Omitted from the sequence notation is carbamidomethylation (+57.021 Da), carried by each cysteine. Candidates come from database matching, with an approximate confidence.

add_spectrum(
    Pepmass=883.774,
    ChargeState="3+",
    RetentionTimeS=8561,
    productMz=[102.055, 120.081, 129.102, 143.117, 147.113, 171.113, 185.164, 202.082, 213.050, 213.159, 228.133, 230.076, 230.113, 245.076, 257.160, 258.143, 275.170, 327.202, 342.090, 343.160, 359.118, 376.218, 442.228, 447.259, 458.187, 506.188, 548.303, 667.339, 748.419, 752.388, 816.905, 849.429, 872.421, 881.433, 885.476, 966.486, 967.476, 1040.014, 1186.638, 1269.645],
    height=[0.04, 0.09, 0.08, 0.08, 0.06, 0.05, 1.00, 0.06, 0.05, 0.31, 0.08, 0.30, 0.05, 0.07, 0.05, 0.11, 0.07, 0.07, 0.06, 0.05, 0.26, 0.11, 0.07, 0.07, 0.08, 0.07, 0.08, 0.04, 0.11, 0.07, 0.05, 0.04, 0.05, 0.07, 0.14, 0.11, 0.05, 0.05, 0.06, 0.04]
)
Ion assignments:
102.055  immonium E
120.081  immonium F
129.102  y1-H2O
143.117  int(GI-CO)
147.113  y1
171.113  int(GI)
185.164  a2
202.082  int(ND-CO)
213.159  b2
228.133  int(IN)
230.076  int(ND)
230.113  int(TQ)
245.076  int(DE)
257.160  y2-H2O
258.143  y2-NH3
275.170  y2
327.202  b3
343.160  int(IND)
359.118  int(NDE)
376.218  y3
442.228  b4
447.259  y4
506.188  int(NDEF)
548.303  y5
667.339  y12^2+
748.419  y7
752.388  y14^2+
816.905  y15^2+
872.421  y16-H2O^2+
881.433  y16^2+
885.476  y8
966.486  y18^2+
1040.014  y19^2+
1186.638  y11
Best hit: VINDEFGIEEGLM[Oxidation]TTVHSITATQK (99%)
Calculated monoisotopic mass: 2648.3003 Da
Intensity explained: 93%
Backbone bonds with an ion: 17 of 23
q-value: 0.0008
From protein: Glyceraldehyde-3-phosphate dehydrogenase (DASC09_001690, A0AAV5QDP2)
Precursor neutral mass: 2648.300 Da
Order not shown by the fragments: V1-I2, G7-I8, G11-L12, T14-V16, S18-I19

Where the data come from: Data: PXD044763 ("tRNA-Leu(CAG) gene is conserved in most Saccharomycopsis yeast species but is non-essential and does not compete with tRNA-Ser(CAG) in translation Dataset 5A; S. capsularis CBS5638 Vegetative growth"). Species: Saccharomycopsis capsularis. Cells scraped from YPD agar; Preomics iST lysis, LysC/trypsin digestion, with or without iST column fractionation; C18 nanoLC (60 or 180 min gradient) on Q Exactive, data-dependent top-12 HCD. Experimental condition: strain: CBS5638; material: cells; time: 3 days (vegetative growth); medium: YPD agar. The proteins were cleaved with trypsin. The instrument was Q Exactive, and the fragmentation method was HCD.